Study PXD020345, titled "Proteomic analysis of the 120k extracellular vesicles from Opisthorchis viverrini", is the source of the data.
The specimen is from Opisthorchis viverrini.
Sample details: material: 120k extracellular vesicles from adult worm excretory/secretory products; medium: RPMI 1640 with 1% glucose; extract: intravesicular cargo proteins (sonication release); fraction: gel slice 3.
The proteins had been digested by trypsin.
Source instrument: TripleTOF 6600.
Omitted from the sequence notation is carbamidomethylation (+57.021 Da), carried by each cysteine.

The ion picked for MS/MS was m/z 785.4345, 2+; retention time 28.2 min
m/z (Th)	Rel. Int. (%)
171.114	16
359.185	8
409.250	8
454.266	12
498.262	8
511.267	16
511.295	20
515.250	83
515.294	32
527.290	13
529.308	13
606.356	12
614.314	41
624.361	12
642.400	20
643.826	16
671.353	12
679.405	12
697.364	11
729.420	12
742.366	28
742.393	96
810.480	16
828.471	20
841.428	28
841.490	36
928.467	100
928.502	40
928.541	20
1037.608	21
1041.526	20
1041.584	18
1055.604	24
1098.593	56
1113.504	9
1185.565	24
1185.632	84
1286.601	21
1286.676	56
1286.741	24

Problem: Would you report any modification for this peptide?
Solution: Nope.

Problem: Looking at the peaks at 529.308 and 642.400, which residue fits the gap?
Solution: gap=113.092; residue=leucine or isoleucine (L/I); residue mass=113.084

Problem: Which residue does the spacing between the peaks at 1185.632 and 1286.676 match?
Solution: They sit 101.044 apart, and that matches threonine (T) (residue mass 101.048).

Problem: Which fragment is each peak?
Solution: 515.250 -> y(4), 614.314 -> y(5) +V, 742.393 -> y(6) +Q, 841.428 -> y(7) +V, 928.502 -> y(8) +S, 1041.584 -> y(9) +L, 1098.593 -> y(10) +G, 1185.632 -> y(11) +S, 1286.676 -> y(12) +T, 643.826 -> y(12)++, 171.114 -> b(2) +GL, 529.308 -> b(6), 642.400 -> b(7) +L, 729.420 -> b(8) +S, 828.471 -> b(9) +V, 1055.604 -> b(11) +QV, 454.266 -> b(5)-H2O, 511.295 -> b(6)-H2O, 624.361 -> b(7)-H2O, 810.480 -> b(9)-H2O, 1037.608 -> b(11)-H2O

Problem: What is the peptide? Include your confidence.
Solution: GLLTSGLSVQVPNER (confidence 99%)